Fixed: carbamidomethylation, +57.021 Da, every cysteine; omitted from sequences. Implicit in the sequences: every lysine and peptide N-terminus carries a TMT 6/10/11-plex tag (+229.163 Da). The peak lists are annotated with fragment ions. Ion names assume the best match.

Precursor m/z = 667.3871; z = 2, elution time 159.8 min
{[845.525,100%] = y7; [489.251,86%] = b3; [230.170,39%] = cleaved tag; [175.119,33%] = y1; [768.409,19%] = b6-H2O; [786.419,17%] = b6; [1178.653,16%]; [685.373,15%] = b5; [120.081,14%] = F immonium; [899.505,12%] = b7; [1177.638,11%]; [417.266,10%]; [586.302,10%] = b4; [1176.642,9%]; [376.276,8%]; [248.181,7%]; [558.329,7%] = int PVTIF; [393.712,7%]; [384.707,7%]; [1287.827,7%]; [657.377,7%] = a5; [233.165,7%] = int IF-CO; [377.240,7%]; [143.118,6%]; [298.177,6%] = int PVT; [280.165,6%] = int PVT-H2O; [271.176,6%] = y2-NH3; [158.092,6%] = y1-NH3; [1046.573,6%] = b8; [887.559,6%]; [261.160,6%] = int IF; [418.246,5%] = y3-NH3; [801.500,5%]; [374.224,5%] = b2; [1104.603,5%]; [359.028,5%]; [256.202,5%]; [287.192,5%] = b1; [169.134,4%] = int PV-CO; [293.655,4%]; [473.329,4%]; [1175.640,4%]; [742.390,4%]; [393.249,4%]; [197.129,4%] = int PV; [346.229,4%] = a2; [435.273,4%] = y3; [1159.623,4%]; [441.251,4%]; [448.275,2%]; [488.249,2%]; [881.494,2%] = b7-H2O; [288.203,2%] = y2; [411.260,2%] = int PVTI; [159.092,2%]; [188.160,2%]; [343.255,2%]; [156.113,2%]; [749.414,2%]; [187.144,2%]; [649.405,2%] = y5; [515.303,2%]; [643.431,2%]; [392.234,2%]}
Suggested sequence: GSDPVTIFLR 99%
PTMs: only the fixed ones; Theoretical neutral mass: 1332.7604 Da; Error: -0.6 ppm; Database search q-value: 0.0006; Source protein: V-set and immunoglobulin domain-containing protein 4 (VSIG4, Q9Y279); Species: Homo sapiens

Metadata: The biological source of the sample is Homo sapiens. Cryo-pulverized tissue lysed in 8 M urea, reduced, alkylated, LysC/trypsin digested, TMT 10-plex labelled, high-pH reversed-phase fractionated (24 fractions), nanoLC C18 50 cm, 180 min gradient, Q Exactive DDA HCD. Recorded for this sample: material: lung tissue; clinical group: never-smoker lung adenocarcinoma without EGFR or ALK alteration; extract: tryptic peptides, high-pH reversed-phase fraction, global proteome; fraction: 7. Cleavage enzyme: trypsin. Instrument: Q Exactive; fragmentation: HCD.